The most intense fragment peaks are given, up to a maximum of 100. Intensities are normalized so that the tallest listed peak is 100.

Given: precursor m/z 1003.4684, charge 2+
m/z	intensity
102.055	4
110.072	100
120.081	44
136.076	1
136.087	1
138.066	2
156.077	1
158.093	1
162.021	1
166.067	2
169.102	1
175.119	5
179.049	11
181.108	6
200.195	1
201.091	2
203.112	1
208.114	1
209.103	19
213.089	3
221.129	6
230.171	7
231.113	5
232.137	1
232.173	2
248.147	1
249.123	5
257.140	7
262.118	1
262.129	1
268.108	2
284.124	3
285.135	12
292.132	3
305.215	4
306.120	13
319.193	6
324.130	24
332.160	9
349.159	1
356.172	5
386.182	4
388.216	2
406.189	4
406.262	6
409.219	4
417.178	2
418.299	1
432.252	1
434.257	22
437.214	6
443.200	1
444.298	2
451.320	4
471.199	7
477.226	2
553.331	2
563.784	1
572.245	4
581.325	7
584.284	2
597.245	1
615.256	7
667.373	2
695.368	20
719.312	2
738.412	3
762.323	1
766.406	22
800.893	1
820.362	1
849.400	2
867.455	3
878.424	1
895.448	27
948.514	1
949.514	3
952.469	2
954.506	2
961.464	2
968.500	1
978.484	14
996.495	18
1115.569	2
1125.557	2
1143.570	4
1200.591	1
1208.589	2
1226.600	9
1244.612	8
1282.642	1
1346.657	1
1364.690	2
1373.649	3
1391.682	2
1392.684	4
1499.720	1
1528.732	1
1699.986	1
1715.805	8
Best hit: [+304.2071]-EFNAETFTFHADIC[+57.0215] (secure, 99%)
Modifications: a TMTpro tag on the N-terminus and carbamidomethylation on C14 | Calculated mass: 2004.9212 Da | Mass error: +0.5 ppm | Intensity explained: 76% | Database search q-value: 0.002 | From protein: Albumin (ALB, P02768) | Species: Homo sapiens | Specificity: one end was not made by the enzyme | Order not shown by the fragments: A11-D12
Annotation:
102.055  Imm-E
110.072  Imm-H
120.081  Imm-F
179.049  y1
181.108  internal HA-CO
209.103  internal HA
221.129  internal TF-CO
231.113  internal TF-H2O
249.123  internal TF
257.140  internal FH-CO
262.118  internal FN
285.135  internal FH
292.132  y2
305.215  whole tag
324.130  internal HAD
356.172  internal FHA
386.182  internal TFH
406.262  a1
434.257  b1
437.214  internal HADI
471.199  internal FHAD
553.331  a2
581.325  b2
597.245  y5-H2O
615.256  y5
667.373  a3
695.368  b3
738.412  a4
762.323  y6
766.406  b4
849.400  b12-NH3(2+)
867.455  a5
878.424  b5-NH3
895.448  b5
968.500  a6
978.484  b6-H2O
996.495  b6
1115.569  a7
1125.557  b7-H2O
1143.570  b7
1226.600  b8-H2O
1244.612  b8
1391.682  b9
1528.732  b10

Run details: The biological material was derived from Homo sapiens. Recorded for this sample: strain: HepaRG. Protease: trypsin.